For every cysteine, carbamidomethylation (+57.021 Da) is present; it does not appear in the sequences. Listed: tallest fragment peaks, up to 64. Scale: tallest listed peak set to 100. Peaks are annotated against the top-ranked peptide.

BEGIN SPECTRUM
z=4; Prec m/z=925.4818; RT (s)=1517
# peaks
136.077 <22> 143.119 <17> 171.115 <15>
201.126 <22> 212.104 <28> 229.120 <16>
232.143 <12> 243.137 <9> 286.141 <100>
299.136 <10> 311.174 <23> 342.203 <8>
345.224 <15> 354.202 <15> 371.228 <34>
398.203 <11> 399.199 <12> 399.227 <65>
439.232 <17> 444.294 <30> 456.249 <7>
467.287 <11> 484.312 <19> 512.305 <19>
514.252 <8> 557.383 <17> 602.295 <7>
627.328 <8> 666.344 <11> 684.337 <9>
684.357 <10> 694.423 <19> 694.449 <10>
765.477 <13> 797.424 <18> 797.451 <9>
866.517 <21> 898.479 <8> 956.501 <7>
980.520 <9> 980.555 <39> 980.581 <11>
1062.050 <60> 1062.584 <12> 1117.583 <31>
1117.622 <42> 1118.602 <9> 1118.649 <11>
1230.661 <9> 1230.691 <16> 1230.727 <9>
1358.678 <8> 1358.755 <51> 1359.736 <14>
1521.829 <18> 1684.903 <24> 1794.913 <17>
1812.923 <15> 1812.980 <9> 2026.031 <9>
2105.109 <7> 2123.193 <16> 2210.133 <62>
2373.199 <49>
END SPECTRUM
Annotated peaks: y2 +GR 232.143, y3 +L 345.224, y4 +V 444.294, y5 +I 557.383, y6 +H 694.423, y7 +A 765.477, y8 +T 866.517, y9 +N 980.555, y10 +H 1117.622, y11 +L 1230.691, y13 +GA 1358.755, y14 +Y 1521.829, y15 +Y 1684.903, y16 +Q 1812.923, y17 2+ +V 956.501, y18 +N 2026.031, y19 +P 2123.193, y19 2+ 1062.050, y20 +S 2210.133, y21 +Y 2373.199, b2 +GI 171.115, b3 +D 286.141, b4 +I 399.227, b5 +L 512.305, b7 +GD 684.357, b8 +I 797.451, y16-H2O 1794.913, y16-NH3 2+ 898.479, y19-H2O 2105.109, b7-H2O 666.344, a2 143.119, a4 371.228, a5 484.312, int SL 201.126, int PN 212.104, int ID 229.120, int IE 243.137, int SPN 299.136, int PNV 311.174, int IDI 342.203, int SPNV 398.203, int PNVQ 439.232, int PNVQY 602.295, imm(Y) 136.077, y13 13C 1359.736
Leading candidate: GIDILGDIIESSLYSPNVQYYGALHNTAHIVLGR (99%)
Modified residues: none; Molecular formula: C167H260N44O51; Theoretical neutral mass: 3697.9104 Da; Cleavages seen: 25 of 33; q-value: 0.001; Observed mass: 3697.898 Da; Residues the ladder does not order: G1-I2, G6-D7, I9-L13, G22-A23, G33-R34

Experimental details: Species of origin: Penaeus vannamei. The study asks whether hemocyanin isoforms predicted from the genome of the Pacific whiteleg shrimp, including a β-type subunit, are present as proteins, and how they are arranged in hexamer and dodecamer oligomers. Hemocyanin oligomer fractions from shrimp hemolymph were separated by size-exclusion HPLC, and each fraction was analysed by LC-MS/MS to identify its subunit isoforms. Experimental condition: material: hemolymph. Proteolysis: trypsin. The mass spectrometer was TripleTOF 5600.